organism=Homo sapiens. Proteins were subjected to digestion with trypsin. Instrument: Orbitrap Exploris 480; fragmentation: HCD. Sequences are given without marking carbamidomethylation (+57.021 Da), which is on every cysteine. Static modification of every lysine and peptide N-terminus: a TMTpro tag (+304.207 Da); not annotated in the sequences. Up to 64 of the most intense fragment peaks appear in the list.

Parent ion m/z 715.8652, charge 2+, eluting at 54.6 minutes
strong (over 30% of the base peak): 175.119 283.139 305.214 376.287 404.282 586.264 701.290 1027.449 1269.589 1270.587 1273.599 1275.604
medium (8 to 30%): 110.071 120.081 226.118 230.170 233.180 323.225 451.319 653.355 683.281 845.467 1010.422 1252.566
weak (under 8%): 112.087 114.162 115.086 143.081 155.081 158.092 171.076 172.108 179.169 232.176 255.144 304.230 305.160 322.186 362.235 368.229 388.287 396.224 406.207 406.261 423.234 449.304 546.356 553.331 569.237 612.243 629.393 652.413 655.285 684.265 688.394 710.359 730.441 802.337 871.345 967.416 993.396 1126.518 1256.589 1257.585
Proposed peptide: VPQTDM[+31.9898]TFR
Match probability: 0.90
Modifications: dioxidation on M6
Precursor error: -2.6 ppm
Source protein: Apolipoprotein B-100 (APOB, P04114)
Protein positions: 1216-1224
Organism: Homo sapiens
Observed mass: 1429.716 Da
Residues whose order the peaks leave open: P2-Q3
What each peak is: 404.282 -> b1, 1027.449 -> y8, 586.264 -> y4, 376.287 -> a1, 305.214 -> cleaved tag, 175.119 -> y1, 701.290 -> y5, 1010.422 -> y8-NH3, 226.118 -> PQ internal, 845.467 -> b5, 683.281 -> y5-H2O, 120.081 -> immonium F, 158.092 -> y1-NH3, 684.265 -> y5-NH3, 802.337 -> y6, 305.160 -> y2-NH3, 569.237 -> y4-NH3, 322.186 -> y2, 629.393 -> b3, 112.087 -> immonium R-NH3, 423.234 -> y3, 730.441 -> b4, 406.207 -> y3-NH3